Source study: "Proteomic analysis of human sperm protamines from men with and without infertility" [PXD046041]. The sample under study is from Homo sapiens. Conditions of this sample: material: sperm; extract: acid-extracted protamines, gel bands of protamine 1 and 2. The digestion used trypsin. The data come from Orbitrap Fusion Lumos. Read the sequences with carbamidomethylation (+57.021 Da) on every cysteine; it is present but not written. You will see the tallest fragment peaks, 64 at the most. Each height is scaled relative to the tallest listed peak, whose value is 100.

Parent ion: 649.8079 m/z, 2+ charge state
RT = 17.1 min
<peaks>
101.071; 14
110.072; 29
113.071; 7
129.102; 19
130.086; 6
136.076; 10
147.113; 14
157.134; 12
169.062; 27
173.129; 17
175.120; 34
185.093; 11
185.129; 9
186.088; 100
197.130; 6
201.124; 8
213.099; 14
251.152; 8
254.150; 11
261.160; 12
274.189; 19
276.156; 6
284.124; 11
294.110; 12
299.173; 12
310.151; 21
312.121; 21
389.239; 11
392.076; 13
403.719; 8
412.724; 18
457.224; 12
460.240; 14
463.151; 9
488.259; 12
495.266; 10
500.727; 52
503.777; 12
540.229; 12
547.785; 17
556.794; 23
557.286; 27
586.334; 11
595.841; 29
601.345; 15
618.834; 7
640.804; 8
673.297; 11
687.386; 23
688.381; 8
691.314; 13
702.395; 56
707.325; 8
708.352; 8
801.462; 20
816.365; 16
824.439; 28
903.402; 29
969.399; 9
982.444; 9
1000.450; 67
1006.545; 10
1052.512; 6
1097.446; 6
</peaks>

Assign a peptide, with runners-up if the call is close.
#1 GQLPSGSSQFPHG (almost certain, 99%)

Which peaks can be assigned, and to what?
imm. Q: 101.071
imm. H: 110.072
b2-NH3: 169.062
b2: 186.088
y2: 213.099
b3: 299.173
y3: 310.151
y4: 457.224
y10(2+): 500.727
p-H2O(2+): 640.804
y8: 816.365
y9: 903.402
y10-H2O: 982.444
y10: 1000.450

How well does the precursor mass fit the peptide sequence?
Calc. m/z 649.8098, error -3.0 ppm.

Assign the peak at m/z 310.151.
You are looking at y3 at m/z 310.151, which corresponds to the last 3 residues (PHG), charge 1+.

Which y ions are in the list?
y2, y3, y4, y8, y9 and y10.